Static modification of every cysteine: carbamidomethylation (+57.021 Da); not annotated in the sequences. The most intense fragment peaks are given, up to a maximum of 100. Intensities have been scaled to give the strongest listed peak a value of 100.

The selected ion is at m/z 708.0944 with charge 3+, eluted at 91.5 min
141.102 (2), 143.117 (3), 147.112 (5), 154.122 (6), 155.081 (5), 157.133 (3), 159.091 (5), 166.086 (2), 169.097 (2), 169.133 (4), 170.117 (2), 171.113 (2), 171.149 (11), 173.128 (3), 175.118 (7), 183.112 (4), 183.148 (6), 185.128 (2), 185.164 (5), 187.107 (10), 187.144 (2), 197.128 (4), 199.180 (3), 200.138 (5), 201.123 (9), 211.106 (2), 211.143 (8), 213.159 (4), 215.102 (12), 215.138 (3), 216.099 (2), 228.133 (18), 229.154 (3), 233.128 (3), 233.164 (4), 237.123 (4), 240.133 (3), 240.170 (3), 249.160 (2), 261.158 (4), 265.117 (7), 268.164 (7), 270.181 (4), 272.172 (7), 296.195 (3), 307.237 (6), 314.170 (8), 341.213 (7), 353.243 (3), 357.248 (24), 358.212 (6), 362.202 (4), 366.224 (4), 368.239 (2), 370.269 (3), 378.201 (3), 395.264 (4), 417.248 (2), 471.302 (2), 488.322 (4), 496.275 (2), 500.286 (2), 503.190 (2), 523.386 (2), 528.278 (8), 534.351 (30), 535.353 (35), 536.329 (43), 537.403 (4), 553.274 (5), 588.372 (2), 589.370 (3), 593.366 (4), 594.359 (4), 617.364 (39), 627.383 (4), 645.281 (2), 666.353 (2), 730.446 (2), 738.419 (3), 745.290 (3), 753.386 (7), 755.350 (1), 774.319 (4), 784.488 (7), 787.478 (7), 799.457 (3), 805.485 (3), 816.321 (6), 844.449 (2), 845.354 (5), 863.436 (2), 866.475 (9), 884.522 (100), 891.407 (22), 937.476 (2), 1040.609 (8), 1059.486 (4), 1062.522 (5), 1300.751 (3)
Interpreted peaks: 147.112 (y1 +K) | 357.248 (y3 +PI) | 617.364 (y5 +PY) | 730.446 (y6 +I) | 884.522 (y8 +PG) | 1040.609 (y9 +K[+27.9949]) | 1300.751 (y11 +FL) | 228.133 (b2 +LN) | 341.213 (b3 +L) | 211.106 (b2-NH3) | 594.359 (b6-H2O) | 805.485 (b8-NH3) | 200.138 (a2) | 268.164 (internal PGI) | 358.212 (internal PLF) | 417.248 (internal FLK[+27.9949]) | 528.278 (internal PGIPY) | 627.383 (internal PLFLK[+27.9949])
Putative peptide: LNLVATPLFLK[+27.9949]PGIPYPIK (confidence 90%)
Mods: formylation on K11
Formula: C105H168N22O24
Share of listed intensity explained: 36%
Cleavages seen: 9 of 18
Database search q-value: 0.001
Species: Homo sapiens
Measured neutral mass: 2121.261 Da
Order not shown by the fragments: L1-N2, V4-L8, F9-L10, P12-G13, P15-Y16, P17-I18

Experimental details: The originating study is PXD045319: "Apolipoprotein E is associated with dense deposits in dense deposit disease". Species sampled: Homo sapiens. Experimental condition: material: laser-microdissected glomeruli (FFPE kidney biopsy); clinical group: dense deposit disease. Proteins were proteolysed with trypsin.